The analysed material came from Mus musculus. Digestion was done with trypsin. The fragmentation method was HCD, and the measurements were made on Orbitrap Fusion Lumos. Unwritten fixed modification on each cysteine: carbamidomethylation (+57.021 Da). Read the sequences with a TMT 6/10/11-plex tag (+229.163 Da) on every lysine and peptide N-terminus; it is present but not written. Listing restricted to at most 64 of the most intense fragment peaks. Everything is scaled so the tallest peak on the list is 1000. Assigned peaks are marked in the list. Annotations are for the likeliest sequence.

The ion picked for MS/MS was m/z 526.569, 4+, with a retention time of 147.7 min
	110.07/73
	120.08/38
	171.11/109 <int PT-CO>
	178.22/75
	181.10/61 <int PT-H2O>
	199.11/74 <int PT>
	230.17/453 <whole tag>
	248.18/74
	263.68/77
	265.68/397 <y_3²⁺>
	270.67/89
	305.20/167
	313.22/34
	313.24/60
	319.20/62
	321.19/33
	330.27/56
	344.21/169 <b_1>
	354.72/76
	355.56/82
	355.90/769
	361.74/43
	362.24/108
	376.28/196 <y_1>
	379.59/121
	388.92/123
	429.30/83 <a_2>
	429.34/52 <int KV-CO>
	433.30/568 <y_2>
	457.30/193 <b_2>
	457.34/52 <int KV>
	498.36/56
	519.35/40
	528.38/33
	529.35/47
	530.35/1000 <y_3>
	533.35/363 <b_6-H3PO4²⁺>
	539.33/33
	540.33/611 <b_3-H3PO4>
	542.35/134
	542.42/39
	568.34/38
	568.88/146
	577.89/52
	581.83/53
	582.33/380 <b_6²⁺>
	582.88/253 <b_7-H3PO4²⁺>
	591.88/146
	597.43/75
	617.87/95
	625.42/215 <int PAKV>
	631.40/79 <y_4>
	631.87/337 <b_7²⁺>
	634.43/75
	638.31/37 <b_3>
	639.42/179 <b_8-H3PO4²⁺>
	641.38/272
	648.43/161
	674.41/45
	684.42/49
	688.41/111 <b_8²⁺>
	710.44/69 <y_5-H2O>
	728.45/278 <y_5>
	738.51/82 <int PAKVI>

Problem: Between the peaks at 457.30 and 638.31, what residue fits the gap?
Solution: Gap: 181.01 | Match: threonine (T) with phosphorylation | Residue mass: 181.01

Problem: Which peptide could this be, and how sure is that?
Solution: NIT(ph)PAKVIPTPGK (confidence 0.99)

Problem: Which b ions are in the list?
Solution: b1, b2, b3, b6, b7 and b8.

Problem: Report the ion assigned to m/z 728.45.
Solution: m/z 728.45 is labelled y_5, which refers to the last 5 residues (PTPGK), charge 1+.